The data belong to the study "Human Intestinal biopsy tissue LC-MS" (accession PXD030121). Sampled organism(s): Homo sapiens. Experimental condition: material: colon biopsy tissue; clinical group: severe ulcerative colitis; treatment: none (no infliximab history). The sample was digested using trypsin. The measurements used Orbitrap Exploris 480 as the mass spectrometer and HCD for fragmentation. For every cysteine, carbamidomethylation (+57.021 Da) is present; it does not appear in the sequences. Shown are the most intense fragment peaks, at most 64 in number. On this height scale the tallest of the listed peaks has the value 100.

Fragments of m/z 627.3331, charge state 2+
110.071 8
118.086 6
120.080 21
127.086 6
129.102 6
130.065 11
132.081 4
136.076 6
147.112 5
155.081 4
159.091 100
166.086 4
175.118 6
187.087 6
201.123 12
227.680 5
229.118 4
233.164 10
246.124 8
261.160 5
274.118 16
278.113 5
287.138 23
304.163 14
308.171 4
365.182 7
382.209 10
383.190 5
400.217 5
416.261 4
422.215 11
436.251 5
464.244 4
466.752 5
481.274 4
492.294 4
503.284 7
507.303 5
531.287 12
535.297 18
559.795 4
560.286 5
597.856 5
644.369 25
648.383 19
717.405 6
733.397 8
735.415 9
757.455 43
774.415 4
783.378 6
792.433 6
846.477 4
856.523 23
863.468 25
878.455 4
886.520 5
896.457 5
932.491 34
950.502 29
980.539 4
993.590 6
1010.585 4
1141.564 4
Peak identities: [(118.086, "y1"), (304.163, "y2"), (308.171, "b3"), (422.215, "b4"), (535.297, "b5"), (648.383, "b6"), (735.415, "b7"), (792.433, "b8"), (863.468, "b9"), (950.502, "b10"), (717.405, "b7-H2O"), (774.415, "b8-H2O"), (932.491, "b10-H2O"), (466.752, "b10-H2O++"), (559.795, "b11-H2O++"), (560.286, "b11-NH3++"), (507.303, "a5"), (201.123, "internal LS"), (246.124, "internal SW-CO"), (274.118, "internal SW"), (110.071, "immonium H"), (159.091, "immonium W")]
Candidate sequences:
- VAHNILSGASWV | almost certain
Modifications: none
Calculated mass: 1252.6564 Da
Share of listed intensity explained: 50%
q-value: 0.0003
From protein: Spartin (SPART, Q8N0X7)
Location: 423-434
Species: Homo sapiens
Peptide ends: one end was not made by the enzyme